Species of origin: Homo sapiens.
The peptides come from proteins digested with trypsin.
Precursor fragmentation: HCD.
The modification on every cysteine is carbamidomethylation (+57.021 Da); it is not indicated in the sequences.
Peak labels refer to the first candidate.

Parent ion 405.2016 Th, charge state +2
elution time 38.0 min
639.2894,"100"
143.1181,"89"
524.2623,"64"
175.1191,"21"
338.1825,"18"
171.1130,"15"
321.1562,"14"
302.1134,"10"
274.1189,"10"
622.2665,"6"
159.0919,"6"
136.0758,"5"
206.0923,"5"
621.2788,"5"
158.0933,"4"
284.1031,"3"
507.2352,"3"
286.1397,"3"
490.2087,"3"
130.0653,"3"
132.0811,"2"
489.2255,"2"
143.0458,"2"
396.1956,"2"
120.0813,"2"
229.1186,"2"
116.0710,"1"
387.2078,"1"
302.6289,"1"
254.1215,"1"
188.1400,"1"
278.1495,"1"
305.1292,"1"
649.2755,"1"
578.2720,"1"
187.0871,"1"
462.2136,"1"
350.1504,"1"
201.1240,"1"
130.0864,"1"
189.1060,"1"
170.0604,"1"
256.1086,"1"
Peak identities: 175.12 -> y1 +R; 338.18 -> y2 +Y; 524.26 -> y3 +W; 639.29 -> y4 +D; 171.11 -> b2 +GL; 286.14 -> b3 +D; 158.09 -> y1-NH3; 321.16 -> y2-NH3; 507.24 -> y3-NH3; 621.28 -> y4-H2O; 622.27 -> y4-NH3; 143.12 -> a2; 396.20 -> parent-H2O++; 201.12 -> internal LD-CO; 229.12 -> internal LD; 274.12 -> internal DW-CO; 302.11 -> internal DW; 350.15 -> internal WY; 136.08 -> imm Y; 159.09 -> imm W
Candidate: GLDWYR [very likely]
Modifications: none; Chemical formula: C38H52N10O10; Theoretical neutral mass: 808.3868 Da; Matched intensity: 91%; Cleavages seen: 4 of 5; Protein's organism: Homo sapiens; Neutral mass: 808.389 Da; Residues whose order the peaks leave open: G1-L2